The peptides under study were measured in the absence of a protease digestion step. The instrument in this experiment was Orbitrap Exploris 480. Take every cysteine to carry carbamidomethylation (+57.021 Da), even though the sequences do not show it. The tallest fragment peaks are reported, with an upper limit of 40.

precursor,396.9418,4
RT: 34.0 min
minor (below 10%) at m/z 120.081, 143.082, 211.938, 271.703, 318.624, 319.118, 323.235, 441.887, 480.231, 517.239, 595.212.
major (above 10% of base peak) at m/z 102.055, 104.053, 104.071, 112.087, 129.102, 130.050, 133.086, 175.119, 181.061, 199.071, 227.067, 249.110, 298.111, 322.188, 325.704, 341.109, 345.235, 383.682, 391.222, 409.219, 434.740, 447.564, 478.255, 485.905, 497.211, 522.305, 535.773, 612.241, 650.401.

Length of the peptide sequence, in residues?
13 amino acid residues.

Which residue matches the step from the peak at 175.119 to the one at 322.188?
The difference is 147.069, which corresponds to phenylalanine (F), residue mass 147.068.

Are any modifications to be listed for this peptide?
No modifications to list.

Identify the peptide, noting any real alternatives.
EDNRDSSMKLSFR [very strong, 99%]

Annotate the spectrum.
a1 102.055, imm M 104.053, imm R-17 112.087, imm F 120.081, y1 175.119, b2-18 227.067, b4-18(2+) 249.110, y2 322.188, y5(2+) 325.704, b3-18 341.109, y6(2+) 391.222, y3 409.219, y7(2+) 434.740, y11(3+) 447.564, y8(2+) 478.255, y12(3+) 485.905, b4-18 497.211, y4 522.305, y9(2+) 535.773, b5-18 612.241, y5 650.401

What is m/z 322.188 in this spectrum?
m/z 322.188 is y2: the last 2 residues (FR), charge 1+.